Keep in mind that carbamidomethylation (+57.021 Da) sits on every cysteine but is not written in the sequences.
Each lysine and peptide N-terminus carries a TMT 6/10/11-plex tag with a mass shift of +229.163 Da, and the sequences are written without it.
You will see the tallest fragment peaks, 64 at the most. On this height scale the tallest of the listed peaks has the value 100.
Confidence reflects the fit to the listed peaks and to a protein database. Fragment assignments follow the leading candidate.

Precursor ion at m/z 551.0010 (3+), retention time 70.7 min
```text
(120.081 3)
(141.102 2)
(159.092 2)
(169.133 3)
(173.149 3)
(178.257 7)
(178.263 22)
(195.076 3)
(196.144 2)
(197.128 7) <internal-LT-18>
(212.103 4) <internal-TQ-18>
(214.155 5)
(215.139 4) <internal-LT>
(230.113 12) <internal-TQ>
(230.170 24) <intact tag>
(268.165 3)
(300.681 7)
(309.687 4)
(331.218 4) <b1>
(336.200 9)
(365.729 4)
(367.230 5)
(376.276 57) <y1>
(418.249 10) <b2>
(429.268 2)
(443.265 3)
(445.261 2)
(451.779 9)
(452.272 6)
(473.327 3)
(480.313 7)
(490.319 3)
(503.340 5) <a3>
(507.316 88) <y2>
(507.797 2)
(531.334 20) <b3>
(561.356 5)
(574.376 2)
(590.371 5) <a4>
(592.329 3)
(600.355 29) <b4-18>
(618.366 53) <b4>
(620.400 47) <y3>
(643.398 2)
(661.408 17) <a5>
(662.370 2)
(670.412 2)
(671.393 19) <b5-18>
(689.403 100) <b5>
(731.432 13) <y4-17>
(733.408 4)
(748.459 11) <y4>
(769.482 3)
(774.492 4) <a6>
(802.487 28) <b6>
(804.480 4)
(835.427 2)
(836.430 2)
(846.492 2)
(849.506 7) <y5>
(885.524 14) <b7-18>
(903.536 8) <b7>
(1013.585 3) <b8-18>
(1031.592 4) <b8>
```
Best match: TSLSALTQLMK
Confidence: high, 99%
Calculated mass: 1649.9792 Da | Mass error: +1.2 ppm | Matched intensity: 80% | Bonds covered: 10 of 10 | Measured neutral mass: 1649.981 Da | Order not fixed by the main ion series: none

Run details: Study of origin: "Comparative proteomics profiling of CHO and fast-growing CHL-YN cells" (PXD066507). Species: Cricetulus griseus. Proteolytic enzyme: trypsin. MS/MS on Orbitrap Fusion Lumos, fragmentation by HCD.